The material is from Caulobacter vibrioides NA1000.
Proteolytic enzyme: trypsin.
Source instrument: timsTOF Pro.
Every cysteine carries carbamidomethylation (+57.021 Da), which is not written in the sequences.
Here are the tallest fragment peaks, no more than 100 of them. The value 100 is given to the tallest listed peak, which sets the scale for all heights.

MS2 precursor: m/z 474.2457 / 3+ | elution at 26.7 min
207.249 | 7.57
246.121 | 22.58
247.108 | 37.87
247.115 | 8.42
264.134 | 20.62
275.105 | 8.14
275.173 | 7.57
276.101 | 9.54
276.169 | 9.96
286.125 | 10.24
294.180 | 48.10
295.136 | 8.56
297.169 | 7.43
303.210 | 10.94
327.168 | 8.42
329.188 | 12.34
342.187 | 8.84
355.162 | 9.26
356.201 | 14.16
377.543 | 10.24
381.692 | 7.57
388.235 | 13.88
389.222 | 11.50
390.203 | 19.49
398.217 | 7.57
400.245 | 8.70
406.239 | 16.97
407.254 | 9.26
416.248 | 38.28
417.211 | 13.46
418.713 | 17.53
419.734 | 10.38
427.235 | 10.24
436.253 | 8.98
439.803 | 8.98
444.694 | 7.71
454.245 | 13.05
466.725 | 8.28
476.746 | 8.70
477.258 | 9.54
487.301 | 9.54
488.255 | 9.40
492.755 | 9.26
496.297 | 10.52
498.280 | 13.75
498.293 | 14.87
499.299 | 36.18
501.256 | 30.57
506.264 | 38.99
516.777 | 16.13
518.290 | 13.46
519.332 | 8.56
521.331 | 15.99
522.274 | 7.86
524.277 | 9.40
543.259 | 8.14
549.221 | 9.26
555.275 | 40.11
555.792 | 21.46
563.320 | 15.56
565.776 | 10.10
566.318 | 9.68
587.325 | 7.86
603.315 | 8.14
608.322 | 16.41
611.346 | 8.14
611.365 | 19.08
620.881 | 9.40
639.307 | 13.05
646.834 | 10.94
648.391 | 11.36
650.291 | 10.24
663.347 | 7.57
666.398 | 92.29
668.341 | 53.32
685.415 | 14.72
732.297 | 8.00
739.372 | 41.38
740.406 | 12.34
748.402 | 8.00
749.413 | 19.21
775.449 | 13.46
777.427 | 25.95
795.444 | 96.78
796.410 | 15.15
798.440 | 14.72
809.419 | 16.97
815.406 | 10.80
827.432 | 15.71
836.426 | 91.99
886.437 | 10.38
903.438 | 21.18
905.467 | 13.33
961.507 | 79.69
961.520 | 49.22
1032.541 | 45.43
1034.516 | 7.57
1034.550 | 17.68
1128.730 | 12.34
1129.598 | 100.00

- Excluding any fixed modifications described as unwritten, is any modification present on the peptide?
  No modifications to list.

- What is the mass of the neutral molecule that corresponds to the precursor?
  1419.715 Da, which is the difference m/z − 1.00728 multiplied by 3.

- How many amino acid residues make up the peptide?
  12 residues.

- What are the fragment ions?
  1129.598 y10, 961.507 y8, 294.180 y2, 1032.541 y9, 555.275 b10-H2O++, 506.264 y4, 264.134 a2, 516.777 y9++, 775.449 y6, 646.834 y11++, 276.169 y2-H2O, 488.255 y4-H2O, 355.162 int PAGE, 275.105 b2-NH3

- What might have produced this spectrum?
  QYPAGEIRPDFK [99%]

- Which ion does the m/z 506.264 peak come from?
  You are looking at y4 at m/z 506.264, which corresponds to the last 4 residues (PDFK), charge 1+.

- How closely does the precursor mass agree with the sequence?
  Since the calculated m/z is 474.2455, the error works out to +0.4 ppm.